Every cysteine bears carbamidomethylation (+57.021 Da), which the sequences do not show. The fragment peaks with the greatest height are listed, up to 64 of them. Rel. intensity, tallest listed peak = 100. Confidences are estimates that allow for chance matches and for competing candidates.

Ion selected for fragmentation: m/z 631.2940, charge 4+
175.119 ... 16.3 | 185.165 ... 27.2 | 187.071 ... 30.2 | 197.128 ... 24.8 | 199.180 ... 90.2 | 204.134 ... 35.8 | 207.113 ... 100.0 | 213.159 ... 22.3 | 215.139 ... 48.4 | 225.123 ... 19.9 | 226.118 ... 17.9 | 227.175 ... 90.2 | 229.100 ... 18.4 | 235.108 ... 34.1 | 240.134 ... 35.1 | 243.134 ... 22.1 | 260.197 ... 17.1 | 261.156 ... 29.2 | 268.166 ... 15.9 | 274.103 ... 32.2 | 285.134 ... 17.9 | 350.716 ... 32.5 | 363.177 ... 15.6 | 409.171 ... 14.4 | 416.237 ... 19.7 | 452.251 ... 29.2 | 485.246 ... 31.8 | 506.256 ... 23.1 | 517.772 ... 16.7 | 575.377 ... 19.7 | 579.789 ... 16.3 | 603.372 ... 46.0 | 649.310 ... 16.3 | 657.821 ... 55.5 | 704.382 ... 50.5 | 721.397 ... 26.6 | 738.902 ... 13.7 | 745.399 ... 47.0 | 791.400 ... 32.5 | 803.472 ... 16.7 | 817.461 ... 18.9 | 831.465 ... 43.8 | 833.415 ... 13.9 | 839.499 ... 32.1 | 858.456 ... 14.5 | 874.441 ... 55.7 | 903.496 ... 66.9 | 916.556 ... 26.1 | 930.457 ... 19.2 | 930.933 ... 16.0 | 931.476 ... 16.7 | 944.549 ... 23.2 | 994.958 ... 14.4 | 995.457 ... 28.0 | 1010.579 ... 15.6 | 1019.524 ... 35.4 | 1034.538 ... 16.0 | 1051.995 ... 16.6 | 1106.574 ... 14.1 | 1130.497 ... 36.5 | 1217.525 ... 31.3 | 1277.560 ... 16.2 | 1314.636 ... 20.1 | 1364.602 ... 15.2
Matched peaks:
204.13  y2 +GK
485.25  y5 +SGH
745.40  y7 +LF
874.44  y8 +E
506.26  y9^2 +H
579.79  y10^2 +F
994.96  y17^2
235.11  b2 +FS
1364.60  b12
207.11  a2
995.46  y17^2+i
Top hit: FSGELEDVSREDFHELFSGHGK
How sure: 0.90
Mods: none
Theoretical neutral mass: 2521.1510 Da
Mass error: -1.6 ppm
Explained intensity: 21%
Bonds covered: 8 of 21
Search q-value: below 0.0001

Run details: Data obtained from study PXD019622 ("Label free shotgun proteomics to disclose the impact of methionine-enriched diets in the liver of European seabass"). The analysed material came from Dicentrarchus labrax. Conditions of this sample: material: liver; time: 85 days of feeding. Peptides were produced with trypsin as the protease. MS instrument: Q Exactive.